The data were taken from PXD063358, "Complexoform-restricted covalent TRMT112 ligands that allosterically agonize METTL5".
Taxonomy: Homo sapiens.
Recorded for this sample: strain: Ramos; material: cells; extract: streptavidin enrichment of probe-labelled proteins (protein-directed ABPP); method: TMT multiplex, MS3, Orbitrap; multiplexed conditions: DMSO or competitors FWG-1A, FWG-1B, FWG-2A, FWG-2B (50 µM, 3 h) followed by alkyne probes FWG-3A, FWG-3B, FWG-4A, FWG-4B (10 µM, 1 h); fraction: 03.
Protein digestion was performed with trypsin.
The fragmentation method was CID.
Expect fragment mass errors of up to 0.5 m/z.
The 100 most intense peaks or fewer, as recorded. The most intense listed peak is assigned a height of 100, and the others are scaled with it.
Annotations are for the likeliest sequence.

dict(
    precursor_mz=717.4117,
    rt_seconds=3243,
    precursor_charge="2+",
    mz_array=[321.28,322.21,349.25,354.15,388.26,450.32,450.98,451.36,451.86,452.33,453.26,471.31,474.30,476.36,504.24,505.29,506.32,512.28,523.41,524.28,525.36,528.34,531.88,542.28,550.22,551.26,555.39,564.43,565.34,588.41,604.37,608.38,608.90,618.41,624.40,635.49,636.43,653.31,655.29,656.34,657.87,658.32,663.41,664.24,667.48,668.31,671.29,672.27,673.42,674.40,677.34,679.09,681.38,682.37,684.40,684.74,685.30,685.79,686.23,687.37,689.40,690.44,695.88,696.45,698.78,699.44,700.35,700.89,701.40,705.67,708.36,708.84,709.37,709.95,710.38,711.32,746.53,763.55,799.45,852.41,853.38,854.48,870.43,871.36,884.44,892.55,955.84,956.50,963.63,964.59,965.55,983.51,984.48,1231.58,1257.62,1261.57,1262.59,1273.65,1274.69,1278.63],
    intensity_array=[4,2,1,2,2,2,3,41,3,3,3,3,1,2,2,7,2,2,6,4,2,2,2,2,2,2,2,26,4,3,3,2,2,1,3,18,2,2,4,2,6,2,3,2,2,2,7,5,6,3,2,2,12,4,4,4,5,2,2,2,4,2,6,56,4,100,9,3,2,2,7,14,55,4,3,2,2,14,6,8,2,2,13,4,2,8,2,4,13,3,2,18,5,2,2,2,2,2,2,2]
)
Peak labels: 451.36 = y1 +K[TMTpro] | 564.43 = y2 +L | 635.49 = y3 +A | 763.55 = y4 +Q | 892.55 = y5 +E | 963.63 = y6 +A | 531.88 = y7^2 +V | 588.41 = y8^2 +L | 471.31 = b4 | 542.28 = b5 +A | 671.29 = b6 +E | 799.45 = b7 +Q | 870.43 = b8 +A | 983.51 = b9 +L | 746.53 = y4-17 | 354.15 = b3-18 | 653.31 = b6-18 | 852.41 = b8-18 | 709.37 = precursor-17^2 | 565.34 = y2 iso1 | 636.43 = y3 iso1 | 871.36 = b8 iso1 | 964.59 = y6 iso1 | 984.48 = b9 iso1
Sequences that fit:
  EELVAEQALK[TMTpro] [uncertain]
  EELVAEQAIK[TMTpro] [uncertain]
The I/L forms fit the peaks equally well.
Observed mass: 1432.809 Da